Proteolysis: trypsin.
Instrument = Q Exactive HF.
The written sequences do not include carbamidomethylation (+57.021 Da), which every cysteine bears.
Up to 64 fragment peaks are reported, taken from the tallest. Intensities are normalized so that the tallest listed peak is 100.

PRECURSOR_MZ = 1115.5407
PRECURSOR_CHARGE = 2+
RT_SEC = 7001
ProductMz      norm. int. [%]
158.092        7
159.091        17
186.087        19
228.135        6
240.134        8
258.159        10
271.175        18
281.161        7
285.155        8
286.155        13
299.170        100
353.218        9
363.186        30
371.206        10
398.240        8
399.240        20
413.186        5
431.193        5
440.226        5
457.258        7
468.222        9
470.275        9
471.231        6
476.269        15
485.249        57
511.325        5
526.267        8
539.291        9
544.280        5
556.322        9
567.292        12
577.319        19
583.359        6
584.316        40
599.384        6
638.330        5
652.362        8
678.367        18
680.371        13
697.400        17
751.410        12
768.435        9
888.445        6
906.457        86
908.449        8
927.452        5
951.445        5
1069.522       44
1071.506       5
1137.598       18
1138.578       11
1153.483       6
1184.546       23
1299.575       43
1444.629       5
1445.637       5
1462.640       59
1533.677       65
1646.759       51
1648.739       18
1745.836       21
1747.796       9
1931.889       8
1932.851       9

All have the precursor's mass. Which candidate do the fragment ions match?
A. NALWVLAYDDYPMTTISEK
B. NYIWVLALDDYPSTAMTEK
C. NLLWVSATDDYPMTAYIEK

Best fit: A
Matched b and y ions per candidate: 19 for A, 0 for B and 1 for C.

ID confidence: 99%
Matched peaks: 363.186: y3+, 476.269: y4+, 577.319: y5+, 678.367: y6+, 906.457: y8+, 1069.522: y9+, 1184.546: y10+, 1299.575: y11+, 1462.640: y12+, 1533.677: y13+, 1646.759: y14+, 1745.836: y15+, 1931.889: y16+, 186.087: b2+, 299.170: b3+, 485.249: b4+, 584.316: b5+, 697.400: b6+, 768.435: b7+, 888.445: y8-H2O+, 1444.629: y12-H2O+, 281.161: b3-H2O+, 468.222: b4-NH3+, 567.292: b5-NH3+, 680.371: b6-NH3+, 751.410: b7-NH3+, 158.092: a2+, 271.175: a3+, 457.258: a4+, 556.322: a5+, 258.159: int. WV-CO, 286.155: int. WV, 371.206: int. ALW, 399.240: int. LWV, 431.193: int. PMTT, 470.275: int. ALWV, 544.280: int. PMTTI, 159.091: imm(W), 1445.637: y12-H2O+ isotope